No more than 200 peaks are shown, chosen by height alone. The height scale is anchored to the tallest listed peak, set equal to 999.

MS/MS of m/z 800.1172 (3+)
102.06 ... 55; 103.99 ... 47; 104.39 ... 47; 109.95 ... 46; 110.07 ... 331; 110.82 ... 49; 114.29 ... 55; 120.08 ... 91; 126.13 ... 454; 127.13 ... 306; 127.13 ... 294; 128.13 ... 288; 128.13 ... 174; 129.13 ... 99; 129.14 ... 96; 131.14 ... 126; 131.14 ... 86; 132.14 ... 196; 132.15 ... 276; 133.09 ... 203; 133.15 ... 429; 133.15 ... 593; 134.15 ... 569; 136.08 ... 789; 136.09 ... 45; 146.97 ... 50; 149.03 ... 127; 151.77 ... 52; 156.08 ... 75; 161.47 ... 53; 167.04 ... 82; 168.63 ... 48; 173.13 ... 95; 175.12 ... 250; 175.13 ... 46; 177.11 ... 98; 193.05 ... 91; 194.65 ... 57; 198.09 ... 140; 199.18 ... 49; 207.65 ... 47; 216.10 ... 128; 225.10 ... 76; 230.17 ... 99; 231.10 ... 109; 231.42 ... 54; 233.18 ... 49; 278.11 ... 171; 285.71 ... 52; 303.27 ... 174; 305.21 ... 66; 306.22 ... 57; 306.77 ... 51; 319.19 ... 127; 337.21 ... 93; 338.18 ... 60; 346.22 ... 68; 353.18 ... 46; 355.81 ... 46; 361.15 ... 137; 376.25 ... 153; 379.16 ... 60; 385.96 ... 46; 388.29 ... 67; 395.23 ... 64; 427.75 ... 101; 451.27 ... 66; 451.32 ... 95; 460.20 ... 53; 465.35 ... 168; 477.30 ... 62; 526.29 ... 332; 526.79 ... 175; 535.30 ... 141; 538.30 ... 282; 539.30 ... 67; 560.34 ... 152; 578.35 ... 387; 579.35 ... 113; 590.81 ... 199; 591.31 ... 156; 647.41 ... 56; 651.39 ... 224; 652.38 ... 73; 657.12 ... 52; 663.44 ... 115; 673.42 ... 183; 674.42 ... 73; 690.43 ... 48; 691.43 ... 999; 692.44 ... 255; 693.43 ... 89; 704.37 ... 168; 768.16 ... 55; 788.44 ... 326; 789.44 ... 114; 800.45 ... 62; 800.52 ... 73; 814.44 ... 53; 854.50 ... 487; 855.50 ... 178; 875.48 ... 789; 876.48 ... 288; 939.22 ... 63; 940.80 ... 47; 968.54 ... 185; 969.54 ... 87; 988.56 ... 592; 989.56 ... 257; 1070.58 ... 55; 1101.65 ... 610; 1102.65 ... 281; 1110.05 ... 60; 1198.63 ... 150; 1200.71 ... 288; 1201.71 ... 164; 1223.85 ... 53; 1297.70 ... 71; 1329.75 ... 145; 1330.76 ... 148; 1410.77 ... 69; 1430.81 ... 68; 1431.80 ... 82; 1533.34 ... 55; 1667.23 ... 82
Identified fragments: y1 +R = 175.12 | y3 +YL = 451.27 | y4 +S = 538.30 | y5 +L = 651.39 | y6 +H = 788.44 | y7 +S = 875.48 | y8 +L = 988.56 | y9 +L = 1101.65 | y10 +V = 1200.71 | y11 +E = 1329.75 | y12 +T = 1430.81 | b1 +[TMTpro]-A = 376.25 | b2 +T = 477.30 | b3 +T = 578.35 | b4 +L = 691.43 | b5 +Y = 854.50 | b6 +N = 968.54 | b8 +TE = 1198.63 | b9 +V = 1297.70 | b10 +L = 1410.77 | y2-NH3²⁺ = 136.09 | b3-H2O = 560.34 | b4-H2O = 673.42 | a4 = 663.44 | internal NT-H2O = 198.09 | internal NT = 216.10 | internal SH = 225.10 | internal TE = 231.10 | internal YN = 278.11 | internal LSH = 338.18 | internal YNT-H2O = 361.15 | internal YNT = 379.16 | immonium E = 102.06 | immonium H = 110.07 | immonium Y = 136.08 | intact tag = 305.21 | reporter ion = 126.13 | reporter ion = 127.13 | reporter ion = 127.13 | reporter ion = 128.13 | reporter ion = 128.13 | reporter ion = 129.13 | reporter ion = 129.14 | reporter ion = 131.14 | reporter ion = 131.14 | reporter ion = 132.14 | reporter ion = 132.15 | reporter ion = 133.15 | reporter ion = 133.15 | reporter ion = 134.15 | y4 M+1 = 539.30 | b3 M+1 = 579.35 | y5 M+1 = 652.38 | b4-H2O M+1 = 674.42 | b4 M+1 = 692.44 | y6 M+1 = 789.44 | b5 M+1 = 855.50 | y7 M+1 = 876.48 | b6 M+1 = 969.54 | y8 M+1 = 989.56 | y9 M+1 = 1102.65 | y10 M+1 = 1201.71 | y11 M+1 = 1330.76
Best hit: [TMTpro]-ATTLYNTEVLLSHLSYLR, secure
Modifications: a TMTpro tag on the N-terminus
Matched intensity: 74%
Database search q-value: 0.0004
Source protein: Friend leukemia integration 1 transcription factor (FLI1, Q01543)
Protein's organism: Homo sapiens
Residues the ladder does not order: Y16-L17

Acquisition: The sample was prepared from Homo sapiens. Thermal proteome profiling of 20 childhood B cell precursor acute lymphoblastic leukemia cell lines was used to detect functional proteoform groups from peptide melting curves and to link proteoform thermal stability to drug sensitivity. Each TMTpro 16-plex set combines eight heating temperatures (41–63 °C) of two cell lines and was deeply fractionated by HiRIEF before LC-MS/MS. Sample conditions: material: cells; health: childhood B cell precursor acute lymphoblastic leukemia; extract: soluble protein after heat treatment; fraction: 55. Protease: trypsin. The instrument in this experiment was Q Exactive HF; ions were fragmented by HCD.